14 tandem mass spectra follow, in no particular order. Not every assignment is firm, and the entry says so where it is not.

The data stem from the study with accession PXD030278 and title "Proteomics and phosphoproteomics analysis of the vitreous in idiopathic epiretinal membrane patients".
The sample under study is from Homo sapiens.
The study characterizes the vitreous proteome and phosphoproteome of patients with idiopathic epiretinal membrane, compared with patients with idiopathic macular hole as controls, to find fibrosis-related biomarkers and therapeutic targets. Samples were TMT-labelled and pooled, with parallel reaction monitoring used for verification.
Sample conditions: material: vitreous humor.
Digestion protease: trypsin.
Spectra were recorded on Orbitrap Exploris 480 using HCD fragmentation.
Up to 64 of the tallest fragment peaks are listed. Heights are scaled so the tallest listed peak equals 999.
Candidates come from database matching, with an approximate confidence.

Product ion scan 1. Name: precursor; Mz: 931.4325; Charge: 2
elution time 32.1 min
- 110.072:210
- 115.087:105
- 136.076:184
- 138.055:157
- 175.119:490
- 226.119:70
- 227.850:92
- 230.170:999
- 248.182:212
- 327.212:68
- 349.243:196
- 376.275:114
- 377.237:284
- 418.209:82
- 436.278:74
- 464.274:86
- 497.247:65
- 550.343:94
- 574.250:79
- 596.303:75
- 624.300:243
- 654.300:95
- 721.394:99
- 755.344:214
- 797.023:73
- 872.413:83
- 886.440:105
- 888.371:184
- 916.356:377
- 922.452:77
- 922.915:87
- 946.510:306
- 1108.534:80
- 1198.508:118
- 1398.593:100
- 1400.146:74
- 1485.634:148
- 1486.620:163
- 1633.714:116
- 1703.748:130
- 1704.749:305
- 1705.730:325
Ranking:
1. (+229.16)-FSC(+57.02)MC(+57.02)PQ(+0.98)GYQVVR [45%]
2. something unlisted [55%]
Annotation:
136.076,imm Y
175.119,y1
230.170,whole tag
349.243,a1
377.237,b1
436.278,a2
464.274,b2
596.303,a3
624.300,b3
721.394,y6
755.344,b4
922.915,precursor-NH3 2+
1198.508,b8
1398.593,y11
1485.634,y12

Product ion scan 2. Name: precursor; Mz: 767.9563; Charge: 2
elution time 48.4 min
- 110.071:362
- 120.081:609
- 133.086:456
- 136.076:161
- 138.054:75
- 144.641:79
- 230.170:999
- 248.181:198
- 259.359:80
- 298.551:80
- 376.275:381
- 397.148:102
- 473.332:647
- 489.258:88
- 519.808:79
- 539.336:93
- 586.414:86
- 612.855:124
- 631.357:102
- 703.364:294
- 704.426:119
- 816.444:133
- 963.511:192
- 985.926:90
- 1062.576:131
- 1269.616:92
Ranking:
1. (+229.16)-GW(+15.99)VDLFVPK(+229.16) [75%]
2. something unlisted [25%]
Annotation:
120.081,imm F
230.170,whole tag
376.275,y1
473.332,y2
489.258,b2
703.364,b4
816.444,b5
963.511,b6
1062.576,b7

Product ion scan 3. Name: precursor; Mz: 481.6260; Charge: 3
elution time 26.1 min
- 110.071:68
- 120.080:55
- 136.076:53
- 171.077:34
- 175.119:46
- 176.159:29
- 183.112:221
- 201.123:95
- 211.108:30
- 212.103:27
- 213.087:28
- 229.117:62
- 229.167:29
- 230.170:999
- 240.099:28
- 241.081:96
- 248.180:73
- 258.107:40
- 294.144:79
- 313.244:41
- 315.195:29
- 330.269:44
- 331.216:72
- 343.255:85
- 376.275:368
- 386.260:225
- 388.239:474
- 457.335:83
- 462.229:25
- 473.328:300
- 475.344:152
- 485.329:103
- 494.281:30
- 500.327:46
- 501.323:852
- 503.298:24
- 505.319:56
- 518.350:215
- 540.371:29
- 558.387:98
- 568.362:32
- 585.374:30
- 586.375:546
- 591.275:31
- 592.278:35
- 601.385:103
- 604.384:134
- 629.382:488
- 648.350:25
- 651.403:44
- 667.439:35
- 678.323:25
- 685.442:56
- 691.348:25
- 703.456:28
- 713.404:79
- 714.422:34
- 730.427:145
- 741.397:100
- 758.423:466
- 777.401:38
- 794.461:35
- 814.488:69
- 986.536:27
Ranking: no reliable match

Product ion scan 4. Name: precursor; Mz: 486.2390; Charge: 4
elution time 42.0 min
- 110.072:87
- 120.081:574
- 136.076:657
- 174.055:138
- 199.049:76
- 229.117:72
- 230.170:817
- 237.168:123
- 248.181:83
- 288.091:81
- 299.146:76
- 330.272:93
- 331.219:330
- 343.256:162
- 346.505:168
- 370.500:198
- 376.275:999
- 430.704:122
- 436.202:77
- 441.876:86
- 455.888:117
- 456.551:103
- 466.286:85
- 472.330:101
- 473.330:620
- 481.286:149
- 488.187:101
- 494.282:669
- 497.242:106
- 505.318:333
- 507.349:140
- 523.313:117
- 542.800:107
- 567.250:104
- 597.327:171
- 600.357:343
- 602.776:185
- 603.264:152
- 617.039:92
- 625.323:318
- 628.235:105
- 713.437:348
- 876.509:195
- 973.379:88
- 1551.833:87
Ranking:
1. (+229.16)-TYMLAFDVNDEK(+229.16) plus a calcium ion in place of two protons (+37.947 Da), site not determined [90%]
Annotation:
120.081,imm F
136.076,imm Y
230.170,whole tag
331.219,b1
376.275,y1
436.202,y5 2+
466.286,a2
494.282,b2
505.318,y2
567.250,y7 2+
597.327,a3
602.776,y8 2+
625.323,b3

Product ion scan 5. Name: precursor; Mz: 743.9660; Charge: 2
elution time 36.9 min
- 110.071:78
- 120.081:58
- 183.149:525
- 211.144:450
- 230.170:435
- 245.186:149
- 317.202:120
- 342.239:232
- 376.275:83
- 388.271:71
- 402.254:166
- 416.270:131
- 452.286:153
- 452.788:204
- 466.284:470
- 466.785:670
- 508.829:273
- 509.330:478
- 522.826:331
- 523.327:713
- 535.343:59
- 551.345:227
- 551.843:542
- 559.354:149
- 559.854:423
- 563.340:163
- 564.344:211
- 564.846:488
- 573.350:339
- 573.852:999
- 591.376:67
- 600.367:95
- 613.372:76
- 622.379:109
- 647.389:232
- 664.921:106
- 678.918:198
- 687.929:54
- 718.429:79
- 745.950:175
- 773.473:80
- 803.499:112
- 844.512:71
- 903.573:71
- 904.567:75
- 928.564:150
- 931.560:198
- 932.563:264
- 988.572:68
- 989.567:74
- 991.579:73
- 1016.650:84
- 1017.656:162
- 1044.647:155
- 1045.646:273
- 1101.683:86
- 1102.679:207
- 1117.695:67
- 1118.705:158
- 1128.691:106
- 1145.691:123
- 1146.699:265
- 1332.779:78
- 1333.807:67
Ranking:
1. (+229.16)-SK(+229.16)EQLTPLI [99%]
Annotation:
230.170,whole tag
245.186,y2
317.202,b1
342.239,y3
466.284,b4 2+
522.826,b5 2+
564.344,b6-H2O 2+
573.350,b6 2+
803.499,b3
931.560,b4
1016.650,a5
1044.647,b5
1117.695,a6
1145.691,b6

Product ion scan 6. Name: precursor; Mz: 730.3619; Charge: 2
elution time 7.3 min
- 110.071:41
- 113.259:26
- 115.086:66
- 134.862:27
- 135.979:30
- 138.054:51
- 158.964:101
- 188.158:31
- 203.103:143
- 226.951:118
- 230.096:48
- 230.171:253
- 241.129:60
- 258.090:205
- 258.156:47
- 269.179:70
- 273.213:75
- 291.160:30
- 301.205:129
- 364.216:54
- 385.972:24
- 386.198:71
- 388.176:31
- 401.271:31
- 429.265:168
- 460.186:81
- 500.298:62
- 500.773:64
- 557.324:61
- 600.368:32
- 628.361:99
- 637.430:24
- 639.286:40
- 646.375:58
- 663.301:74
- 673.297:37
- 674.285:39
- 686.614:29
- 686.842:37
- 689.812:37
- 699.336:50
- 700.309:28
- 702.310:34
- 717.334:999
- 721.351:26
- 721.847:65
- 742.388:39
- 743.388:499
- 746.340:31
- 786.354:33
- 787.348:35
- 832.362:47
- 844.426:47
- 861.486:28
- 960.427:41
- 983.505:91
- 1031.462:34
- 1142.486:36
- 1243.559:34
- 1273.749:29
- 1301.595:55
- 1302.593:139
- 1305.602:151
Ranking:
1. (+229.16)-AQAGAN(+0.98)TRPC(+57.02)PS [99%]
Annotation:
203.103,y2
230.096,internal PC(+57.02)-CO
230.171,whole tag
258.090,internal PC(+57.02)
258.156,internal TR
273.213,a1
301.205,b1
401.271,a2
429.265,b2
460.186,y4
500.298,b3
500.773,b8 2+
557.324,b4
600.368,a5
628.361,b5
700.309,y6-NH3
717.334,y6
721.351,precursor-H2O 2+
721.847,precursor-NH3 2+
743.388,b6
832.362,y7
960.427,y9
983.505,b8-NH3
1031.462,y10
1142.486,y11-NH3

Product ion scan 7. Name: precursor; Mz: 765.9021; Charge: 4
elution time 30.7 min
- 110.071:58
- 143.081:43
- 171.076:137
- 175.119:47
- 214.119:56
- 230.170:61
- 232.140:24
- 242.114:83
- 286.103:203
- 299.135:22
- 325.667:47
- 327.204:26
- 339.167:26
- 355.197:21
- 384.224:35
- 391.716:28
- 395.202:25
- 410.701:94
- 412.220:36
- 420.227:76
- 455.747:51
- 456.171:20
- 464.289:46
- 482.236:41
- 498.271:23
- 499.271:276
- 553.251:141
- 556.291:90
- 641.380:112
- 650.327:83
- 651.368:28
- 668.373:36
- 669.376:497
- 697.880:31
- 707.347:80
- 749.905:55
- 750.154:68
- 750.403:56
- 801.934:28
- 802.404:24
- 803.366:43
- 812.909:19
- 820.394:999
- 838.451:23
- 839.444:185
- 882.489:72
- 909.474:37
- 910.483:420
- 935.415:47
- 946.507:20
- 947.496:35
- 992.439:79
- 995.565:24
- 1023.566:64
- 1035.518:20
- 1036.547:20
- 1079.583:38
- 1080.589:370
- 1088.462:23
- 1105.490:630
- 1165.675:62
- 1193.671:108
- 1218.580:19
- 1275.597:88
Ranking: none found

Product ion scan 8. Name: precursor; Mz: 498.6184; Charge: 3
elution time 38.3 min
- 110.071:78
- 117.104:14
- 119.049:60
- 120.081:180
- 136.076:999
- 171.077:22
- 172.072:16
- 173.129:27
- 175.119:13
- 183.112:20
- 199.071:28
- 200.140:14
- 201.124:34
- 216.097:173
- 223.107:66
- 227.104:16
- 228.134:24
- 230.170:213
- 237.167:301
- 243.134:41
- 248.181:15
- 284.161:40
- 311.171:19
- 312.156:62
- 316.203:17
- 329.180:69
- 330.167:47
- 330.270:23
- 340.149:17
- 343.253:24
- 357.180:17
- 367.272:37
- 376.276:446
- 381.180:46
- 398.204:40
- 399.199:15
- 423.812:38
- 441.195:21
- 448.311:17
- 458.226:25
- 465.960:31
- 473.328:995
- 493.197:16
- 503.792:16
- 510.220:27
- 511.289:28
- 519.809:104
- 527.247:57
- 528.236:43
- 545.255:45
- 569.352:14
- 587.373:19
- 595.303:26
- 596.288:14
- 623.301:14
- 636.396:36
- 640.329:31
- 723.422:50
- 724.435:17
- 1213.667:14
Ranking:
1. TNLESILSYPK(+229.16) [99%]
Annotation:
136.076,imm Y
173.129,internal SI-CO
183.112,internal SI-H2O
199.071,b2-NH3
200.140,internal NL-CO
201.124,internal SI
216.097,b2
228.134,internal NL
230.170,whole tag
237.167,y2 2+
243.134,internal LE
311.171,b3-H2O
312.156,b3-NH3
329.180,b3
330.167,internal LES
376.276,y1
441.195,b4-NH3
458.226,b4
473.328,y2
527.247,b5-H2O
545.255,b5
636.396,y3
640.329,b6-H2O
723.422,y4

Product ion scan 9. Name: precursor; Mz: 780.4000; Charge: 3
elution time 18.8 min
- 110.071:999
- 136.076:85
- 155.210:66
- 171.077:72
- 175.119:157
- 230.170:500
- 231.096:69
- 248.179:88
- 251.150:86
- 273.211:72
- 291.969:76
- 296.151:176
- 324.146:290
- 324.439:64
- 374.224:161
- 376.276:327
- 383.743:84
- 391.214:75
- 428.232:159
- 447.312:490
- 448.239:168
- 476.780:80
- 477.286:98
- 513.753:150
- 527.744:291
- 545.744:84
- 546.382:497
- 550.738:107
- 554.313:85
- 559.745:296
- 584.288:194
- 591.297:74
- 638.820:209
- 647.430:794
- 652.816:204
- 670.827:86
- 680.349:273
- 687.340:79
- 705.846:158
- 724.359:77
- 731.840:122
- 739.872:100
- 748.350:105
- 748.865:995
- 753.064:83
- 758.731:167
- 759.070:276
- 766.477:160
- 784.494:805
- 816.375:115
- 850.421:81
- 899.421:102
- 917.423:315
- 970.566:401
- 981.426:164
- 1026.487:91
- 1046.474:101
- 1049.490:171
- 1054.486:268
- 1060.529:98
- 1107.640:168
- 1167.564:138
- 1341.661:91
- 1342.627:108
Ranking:
1. (+229.16)-M(+15.99)DVC(+57.02)ETHLHWHTVAK(+229.16) via the M+1 peak [99%]
Annotation:
110.071,imm H
230.170,whole tag
231.096,internal ET
251.150,internal HL
296.151,internal HW-CO
324.146,internal HW
376.276,y1
383.743,y5-H2O 2+
428.232,b2-CH4SO
447.312,y2
476.780,y6-H2O 2+
477.286,y6-H2O 2+ isotope
546.382,y3
550.738,b7-H2O 2+
554.313,y7 2+
559.745,b7 2+
591.297,b3
647.430,y4
758.731,precursor-CH4SO 3+
759.070,precursor-CH4SO 3+ isotope
766.477,y5-H2O
784.494,y5
816.375,b5-CH4SO
917.423,b6-CH4SO
970.566,y6
981.426,b6
1054.486,b7-CH4SO
1107.640,y7
1167.564,b8-CH4SO

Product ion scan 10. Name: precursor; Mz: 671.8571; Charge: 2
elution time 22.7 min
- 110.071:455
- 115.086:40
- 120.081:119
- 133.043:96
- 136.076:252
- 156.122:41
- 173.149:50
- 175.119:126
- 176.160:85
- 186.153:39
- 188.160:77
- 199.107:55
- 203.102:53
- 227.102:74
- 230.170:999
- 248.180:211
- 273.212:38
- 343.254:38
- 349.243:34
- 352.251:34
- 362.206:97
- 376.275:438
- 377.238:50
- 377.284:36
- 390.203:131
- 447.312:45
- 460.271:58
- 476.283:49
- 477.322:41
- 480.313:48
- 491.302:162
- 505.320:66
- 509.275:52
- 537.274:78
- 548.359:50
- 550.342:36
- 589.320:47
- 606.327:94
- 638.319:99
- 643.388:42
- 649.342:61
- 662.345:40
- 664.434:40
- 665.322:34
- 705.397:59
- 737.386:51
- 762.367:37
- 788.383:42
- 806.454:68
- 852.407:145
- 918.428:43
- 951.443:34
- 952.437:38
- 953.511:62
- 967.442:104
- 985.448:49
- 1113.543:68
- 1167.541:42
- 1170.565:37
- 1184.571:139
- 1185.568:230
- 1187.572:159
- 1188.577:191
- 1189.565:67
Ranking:
1. (+229.16)-C(+57.02)FTVDDK(+229.16) [99%]
Annotation:
120.081,imm F
133.043,imm C(cam)
230.170,whole tag
362.206,a1
376.275,y1
390.203,b1
491.302,y2
509.275,a2
537.274,b2
606.327,y3
638.319,b3
705.397,y4
737.386,b4
806.454,y5
852.407,b5
953.511,y6
967.442,b6

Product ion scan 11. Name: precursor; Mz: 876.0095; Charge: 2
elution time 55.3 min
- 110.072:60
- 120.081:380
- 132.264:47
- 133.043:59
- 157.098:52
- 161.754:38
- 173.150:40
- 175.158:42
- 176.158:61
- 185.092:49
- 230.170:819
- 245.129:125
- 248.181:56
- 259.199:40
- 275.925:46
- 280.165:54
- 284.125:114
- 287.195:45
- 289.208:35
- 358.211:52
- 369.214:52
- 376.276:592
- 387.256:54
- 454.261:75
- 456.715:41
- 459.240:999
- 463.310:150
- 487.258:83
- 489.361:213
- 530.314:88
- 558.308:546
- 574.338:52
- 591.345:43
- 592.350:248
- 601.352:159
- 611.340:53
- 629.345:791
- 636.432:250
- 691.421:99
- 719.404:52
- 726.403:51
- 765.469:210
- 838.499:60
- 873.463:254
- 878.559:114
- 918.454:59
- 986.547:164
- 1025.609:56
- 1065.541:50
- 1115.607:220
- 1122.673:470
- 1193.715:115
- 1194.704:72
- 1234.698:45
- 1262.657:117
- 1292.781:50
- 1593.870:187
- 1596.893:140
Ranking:
1. (+229.16)-GGDVAPFIEFLK(+229.16) [99%]
Annotation:
120.081,imm F
230.170,whole tag
245.129,internal PF
259.199,a1
287.195,b1
358.211,internal PFI
376.276,y1
459.240,b3
487.258,internal PFIE
489.361,y2
530.314,a4
558.308,b4
601.352,a5
611.340,b5-H2O
629.345,b5
636.432,y3
726.403,b6
765.469,y4
873.463,b7
878.559,y5
986.547,b8
1025.609,y6
1115.607,b9
1122.673,y7
1193.715,y8
1262.657,b10
1292.781,y9

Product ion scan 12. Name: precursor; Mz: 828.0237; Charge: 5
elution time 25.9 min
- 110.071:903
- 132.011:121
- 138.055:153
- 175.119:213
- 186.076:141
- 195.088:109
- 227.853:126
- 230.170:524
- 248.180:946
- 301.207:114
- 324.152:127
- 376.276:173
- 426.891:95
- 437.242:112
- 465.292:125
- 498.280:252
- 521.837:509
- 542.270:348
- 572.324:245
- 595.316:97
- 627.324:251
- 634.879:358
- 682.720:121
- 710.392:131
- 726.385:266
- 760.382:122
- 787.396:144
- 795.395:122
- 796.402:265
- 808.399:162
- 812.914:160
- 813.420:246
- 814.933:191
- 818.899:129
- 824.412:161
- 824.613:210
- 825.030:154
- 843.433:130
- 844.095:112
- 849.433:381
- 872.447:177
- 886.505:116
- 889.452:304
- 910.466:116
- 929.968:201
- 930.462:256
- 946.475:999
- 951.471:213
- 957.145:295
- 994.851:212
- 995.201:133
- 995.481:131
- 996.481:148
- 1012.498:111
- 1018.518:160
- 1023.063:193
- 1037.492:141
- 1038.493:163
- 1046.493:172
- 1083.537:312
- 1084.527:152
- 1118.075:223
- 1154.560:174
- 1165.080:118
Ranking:
1. (+229.16)-AVGDK(+229.16)LPEC(+57.02)EADDGC(+57.02)P(+15.99)K(+229.16)PPEIAHGYVEHSVR [25%]
2. (+229.16)-AVGDK(+229.16)LPEC(+57.02)EADDGC(+57.02)PK(+229.16)P(+15.99)PEIAHGYVEHSVR [25%]
3. (+229.16)-AVGDK(+229.16)LPEC(+57.02)EADDGC(+57.02)PK(+229.16)PP(+15.99)EIAHGYVEHSVR [25%]
4. something unlisted [25%]
Annotation for the first candidate:
110.071,imm H
175.119,y1
195.088,internal HG
230.170,whole tag
301.207,b1
324.152,internal PPE
437.242,internal PPEI
465.292,b5 2+
498.280,y4
521.837,b6 2+
542.270,y9 2+
572.324,b4
627.324,y5
634.879,b8 2+
726.385,y6
787.396,y14-NH3 2+
814.933,b11 2+
824.412,precursor-H2O 5+
824.613,precursor-NH3 5+
849.433,b17 3+
872.447,b12 2+
889.452,y7
929.968,b13 2+
930.462,b13 2+ isotope
946.475,y8
957.145,b20 3+
994.851,b21 3+
1018.518,b22 3+
1038.493,b15 2+
1083.537,y9
1154.560,y10

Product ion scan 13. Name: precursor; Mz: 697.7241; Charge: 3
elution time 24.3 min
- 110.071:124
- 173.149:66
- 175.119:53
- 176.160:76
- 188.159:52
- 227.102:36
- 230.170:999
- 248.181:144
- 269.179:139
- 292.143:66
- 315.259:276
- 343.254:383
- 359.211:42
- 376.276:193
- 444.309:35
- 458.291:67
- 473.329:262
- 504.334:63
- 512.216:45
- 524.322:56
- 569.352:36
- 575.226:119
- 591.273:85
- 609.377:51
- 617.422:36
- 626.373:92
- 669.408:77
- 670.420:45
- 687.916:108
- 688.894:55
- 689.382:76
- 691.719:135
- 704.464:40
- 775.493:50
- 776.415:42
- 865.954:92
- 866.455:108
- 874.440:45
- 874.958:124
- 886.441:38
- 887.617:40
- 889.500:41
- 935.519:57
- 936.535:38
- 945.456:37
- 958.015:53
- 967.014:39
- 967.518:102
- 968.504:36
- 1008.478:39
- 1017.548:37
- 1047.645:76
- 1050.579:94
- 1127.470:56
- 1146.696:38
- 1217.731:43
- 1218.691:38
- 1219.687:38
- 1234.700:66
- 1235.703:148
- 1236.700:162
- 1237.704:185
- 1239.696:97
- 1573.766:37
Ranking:
1. (+229.16)-LP(+15.99)EC(+57.02)EAVC(+57.02)GK(+229.16)PK(+229.16) [55%]
2. something unlisted [45%]
Annotation:
230.170,whole tag
315.259,a1
343.254,b1
376.276,y1
444.309,y4 2+
473.329,y2
524.322,y5 2+
609.377,y7 2+
691.719,precursor-H2O 3+
865.954,y11-H2O 2+
866.455,y11-NH3 2+
874.958,y11 2+
887.617,y4
945.456,b6
1047.645,y5
1146.696,y6
1217.731,y7

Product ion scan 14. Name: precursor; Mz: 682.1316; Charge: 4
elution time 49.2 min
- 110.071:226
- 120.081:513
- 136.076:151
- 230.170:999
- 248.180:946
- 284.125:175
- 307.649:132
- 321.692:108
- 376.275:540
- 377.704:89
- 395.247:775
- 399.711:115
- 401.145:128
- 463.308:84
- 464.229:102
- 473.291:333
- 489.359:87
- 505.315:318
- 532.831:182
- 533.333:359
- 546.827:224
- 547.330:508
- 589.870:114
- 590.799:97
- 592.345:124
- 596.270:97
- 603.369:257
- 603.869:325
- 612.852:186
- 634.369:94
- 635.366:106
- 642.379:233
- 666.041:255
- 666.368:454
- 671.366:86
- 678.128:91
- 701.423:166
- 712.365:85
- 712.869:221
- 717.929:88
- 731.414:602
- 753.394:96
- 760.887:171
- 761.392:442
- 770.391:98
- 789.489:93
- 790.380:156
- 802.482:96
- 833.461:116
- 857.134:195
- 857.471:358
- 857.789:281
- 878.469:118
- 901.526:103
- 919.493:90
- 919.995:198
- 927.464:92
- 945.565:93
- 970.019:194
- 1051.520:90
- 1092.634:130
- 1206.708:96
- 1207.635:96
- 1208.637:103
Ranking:
1. (+229.16)-K(+229.16)SDVGFLPPFPTLDPEEK(+229.16) plus a sodium ion in place of a proton (+21.982 Da), site not determined [90%]
Annotation:
120.081,imm F
230.170,whole tag
376.275,y1
395.247,b3 2+
473.291,b5 2+
505.315,y2
546.827,b6 2+
603.369,b7 2+
603.869,b7 2+ isotope
634.369,y3
712.365,y10 2+
731.414,y4
760.887,y11 2+
789.489,b3
919.493,y14 2+
919.995,y14 2+ isotope
945.565,b5
1092.634,b6